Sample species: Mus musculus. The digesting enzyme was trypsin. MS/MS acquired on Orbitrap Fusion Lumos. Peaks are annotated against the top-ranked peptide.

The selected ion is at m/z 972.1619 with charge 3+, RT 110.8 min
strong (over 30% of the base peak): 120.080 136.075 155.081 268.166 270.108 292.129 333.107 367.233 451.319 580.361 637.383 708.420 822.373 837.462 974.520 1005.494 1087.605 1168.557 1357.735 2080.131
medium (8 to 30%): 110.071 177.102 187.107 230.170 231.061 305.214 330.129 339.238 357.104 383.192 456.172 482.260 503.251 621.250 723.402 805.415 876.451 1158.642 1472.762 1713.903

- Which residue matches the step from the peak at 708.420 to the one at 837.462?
  The difference is 129.042, which corresponds to glutamate (E), residue mass 129.043.

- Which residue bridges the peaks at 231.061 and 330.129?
  It works out to 99.068, which fits valine (V) (residue mass 99.068).

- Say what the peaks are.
  451.319  y1
974.520  y6
268.166  int. PGL
120.080  F immonium
708.420  y4
637.383  y3
837.462  y5
155.081  int. PG
367.233  int. PGLV
270.108  int. DPG
2080.131  y17
1357.735  y10
292.129  int. SGF
1087.605  y7
580.361  y2
1713.903  y13
231.061  b2
305.214  cleaved tag
1158.642  y8
330.129  b3
110.071  H immonium
456.172  b5-18
187.107  int. VS
383.192  int. DPGL
621.250  b6
1472.762  y11

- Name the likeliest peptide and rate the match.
  DDVSGFVDPGLVLQDAQALHEAGEK(tmtpro), probability 99%

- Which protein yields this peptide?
  Annexin A8 (Anxa8, O35640), residues 168 to 192.

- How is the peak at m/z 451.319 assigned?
  The signal at m/z 451.319 is annotated y1: the last residue (K), charge 1+.

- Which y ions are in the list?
  y1, y2, y3, y4, y5, y6, y7, y8, y10, y11, y13 and y17.

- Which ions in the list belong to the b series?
  b2, b3 and b6.